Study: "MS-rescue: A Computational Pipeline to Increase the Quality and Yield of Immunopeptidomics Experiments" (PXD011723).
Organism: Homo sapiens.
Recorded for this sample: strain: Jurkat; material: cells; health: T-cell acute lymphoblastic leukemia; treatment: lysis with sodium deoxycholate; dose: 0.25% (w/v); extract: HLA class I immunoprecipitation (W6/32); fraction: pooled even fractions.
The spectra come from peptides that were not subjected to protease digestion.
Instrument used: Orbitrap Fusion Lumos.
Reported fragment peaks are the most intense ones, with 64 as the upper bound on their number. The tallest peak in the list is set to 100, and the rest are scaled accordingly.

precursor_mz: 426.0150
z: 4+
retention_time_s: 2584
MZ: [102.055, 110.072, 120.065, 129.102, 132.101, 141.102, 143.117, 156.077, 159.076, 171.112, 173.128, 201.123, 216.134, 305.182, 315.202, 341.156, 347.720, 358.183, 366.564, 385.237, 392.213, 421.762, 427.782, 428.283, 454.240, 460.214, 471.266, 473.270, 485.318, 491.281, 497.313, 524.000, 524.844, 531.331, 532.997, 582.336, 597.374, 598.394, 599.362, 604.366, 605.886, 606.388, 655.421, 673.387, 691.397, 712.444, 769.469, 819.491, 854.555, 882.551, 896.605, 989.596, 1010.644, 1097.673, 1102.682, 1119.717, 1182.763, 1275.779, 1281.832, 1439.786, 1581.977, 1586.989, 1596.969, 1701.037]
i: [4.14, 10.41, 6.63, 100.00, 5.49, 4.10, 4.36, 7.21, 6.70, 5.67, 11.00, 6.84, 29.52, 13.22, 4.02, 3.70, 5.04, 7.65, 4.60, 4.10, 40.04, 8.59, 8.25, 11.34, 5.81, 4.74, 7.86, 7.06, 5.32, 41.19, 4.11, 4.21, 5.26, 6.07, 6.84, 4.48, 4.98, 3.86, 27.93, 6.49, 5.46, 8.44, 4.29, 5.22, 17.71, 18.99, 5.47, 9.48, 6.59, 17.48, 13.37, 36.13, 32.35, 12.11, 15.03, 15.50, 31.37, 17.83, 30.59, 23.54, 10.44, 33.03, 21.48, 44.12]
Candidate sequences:
1) NSRIKLGLKSLVSKGT: 50%
2) NSRIKLGIKSLVSKGT: 50%
I/L variants: identical fragment masses.
Observed mass: 1700.031 Da
Fragment ions (best match):
102.055	y1-H2O
120.065	y1
143.117	LG-CO internal
159.076	y2-H2O
171.112	LG internal
173.128	SL-CO internal
201.123	SL internal
216.134	KS internal
305.182	y3
315.202	VSK internal
341.156	b3-NH3
347.720	b6-H2O²⁺
358.183	b3
366.564	b10³⁺
385.237	b7²⁺
392.213	y4
421.762	precursor-NH3⁴⁺
428.283	KSLV internal
454.240	b4-NH3
471.266	b4
473.270	y5-H2O
485.318	SRIK internal
491.281	y5
497.313	b9-NH3²⁺
582.336	b5-NH3
597.374	b11-NH3²⁺
599.362	b5
604.366	y6
605.886	b11²⁺
655.421	b12²⁺
673.387	y7-H2O
691.397	y7
712.444	b6
769.469	b7
819.491	y8
854.555	a8
882.551	b8
989.596	y10
1010.644	b9
1097.673	b10
1102.682	y11
1581.977	b15
1586.989	y15
1701.037	precursor